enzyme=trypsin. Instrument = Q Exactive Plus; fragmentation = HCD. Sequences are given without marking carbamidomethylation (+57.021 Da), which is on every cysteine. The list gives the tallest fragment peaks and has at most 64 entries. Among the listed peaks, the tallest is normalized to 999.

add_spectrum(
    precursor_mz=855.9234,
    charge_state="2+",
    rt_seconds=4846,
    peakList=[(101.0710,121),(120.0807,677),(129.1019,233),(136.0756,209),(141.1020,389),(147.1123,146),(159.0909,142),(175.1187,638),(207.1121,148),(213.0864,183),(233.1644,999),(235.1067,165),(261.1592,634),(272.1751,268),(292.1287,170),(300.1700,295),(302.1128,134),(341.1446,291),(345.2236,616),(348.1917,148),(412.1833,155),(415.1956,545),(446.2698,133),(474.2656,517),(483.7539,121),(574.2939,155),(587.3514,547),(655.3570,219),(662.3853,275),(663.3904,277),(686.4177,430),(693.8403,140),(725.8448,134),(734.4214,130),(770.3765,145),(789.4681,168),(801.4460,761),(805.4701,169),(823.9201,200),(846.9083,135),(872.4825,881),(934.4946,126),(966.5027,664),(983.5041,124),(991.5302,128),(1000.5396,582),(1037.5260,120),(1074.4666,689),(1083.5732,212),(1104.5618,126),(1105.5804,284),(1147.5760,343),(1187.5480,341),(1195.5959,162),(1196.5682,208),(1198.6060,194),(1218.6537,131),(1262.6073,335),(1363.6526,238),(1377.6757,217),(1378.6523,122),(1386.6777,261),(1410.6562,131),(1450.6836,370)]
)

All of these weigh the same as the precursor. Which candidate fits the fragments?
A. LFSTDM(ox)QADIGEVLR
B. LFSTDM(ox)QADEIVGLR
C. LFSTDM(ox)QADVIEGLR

C, peptide LFSTDM(ox)QADVIEGLR. Counting the matched b and y ions gives 13 for A, 14 for B and 16 for C.

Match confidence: 99%
Peak labels: imm. Q = 101.07, imm. F = 120.08, y1 = 175.12, int. FS-CO = 207.11, a2 = 233.16, int. FS = 235.11, b2 = 261.16, y3 = 345.22, b3 = 348.19, y4 = 474.27, y10 2+ = 574.29, y5 = 587.35, y6 = 686.42, y13 2+ = 725.84, y7 = 801.45, precursor-CH4SO 2+ = 823.92, precursor-H2O 2+ = 846.91, y8 = 872.48, y9 = 1000.54, y10-CH4SO = 1083.57, y10 = 1147.58, y11-CH4SO = 1198.61, y11 = 1262.61, y12 = 1363.65, y13-CH4SO = 1386.68, y13 = 1450.68